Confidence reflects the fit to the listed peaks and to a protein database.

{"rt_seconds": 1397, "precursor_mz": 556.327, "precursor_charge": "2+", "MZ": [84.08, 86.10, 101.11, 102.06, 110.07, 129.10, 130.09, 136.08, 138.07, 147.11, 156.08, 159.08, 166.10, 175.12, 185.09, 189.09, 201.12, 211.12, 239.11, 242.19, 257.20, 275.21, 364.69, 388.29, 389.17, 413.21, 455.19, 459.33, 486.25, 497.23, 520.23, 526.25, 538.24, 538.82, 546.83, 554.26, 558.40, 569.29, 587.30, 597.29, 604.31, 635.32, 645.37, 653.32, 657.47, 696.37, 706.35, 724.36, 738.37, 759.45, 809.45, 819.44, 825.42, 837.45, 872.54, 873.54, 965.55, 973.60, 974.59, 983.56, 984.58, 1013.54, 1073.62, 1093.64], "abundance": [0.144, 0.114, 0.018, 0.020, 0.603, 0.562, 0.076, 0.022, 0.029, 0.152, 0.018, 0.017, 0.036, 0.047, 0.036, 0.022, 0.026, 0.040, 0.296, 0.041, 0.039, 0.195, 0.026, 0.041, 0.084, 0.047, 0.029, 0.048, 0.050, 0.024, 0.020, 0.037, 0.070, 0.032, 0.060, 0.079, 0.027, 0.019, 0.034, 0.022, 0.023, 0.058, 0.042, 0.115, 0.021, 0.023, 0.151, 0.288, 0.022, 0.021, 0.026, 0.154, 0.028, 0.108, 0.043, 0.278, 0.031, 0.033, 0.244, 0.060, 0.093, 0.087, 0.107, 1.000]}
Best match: HTSEVVAIKK [0.99]
Molecular formula: C49H86N14O15
Calculated mass: 1110.6397 Da
Bonds covered: 8 of 9
From protein: Serine/threonine-protein kinase TAO3 (TAOK3, Q9H2K8)
Protein positions: 45-54
Species: Homo sapiens
Order not fixed by the main ion series: S3-E4
Fragment assignments: 110.07 imm. H, 129.10 y1-H2O, 239.11 b2, 724.36 b7, 873.54 y8, 974.59 y9, 275.21 y2, 819.44 b8-H2O, 147.11 y1, 706.35 b7-H2O, 84.08 imm. K-NH3, 653.32 b6, 86.10 imm. L/I, 837.45 b8, 554.26 b5, 130.09 y1-NH3, 635.32 b6-H2O, 459.33 y4, 242.19 int(IK), 388.29 y3, 211.12 a2, 257.20 y2-H2O, 965.55 b9, 455.19 b4, 558.40 y5, 696.37 a7, 189.09 int(TS), 657.47 y6, 102.06 imm. E, 101.11 imm. K

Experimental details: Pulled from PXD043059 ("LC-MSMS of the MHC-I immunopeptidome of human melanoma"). Species: Homo sapiens. Recorded for this sample: extract: MHC class I immunoprecipitated peptides. Digestion: none; peptides measured without protease treatment. Tandem mass spectra were obtained on orbitrap.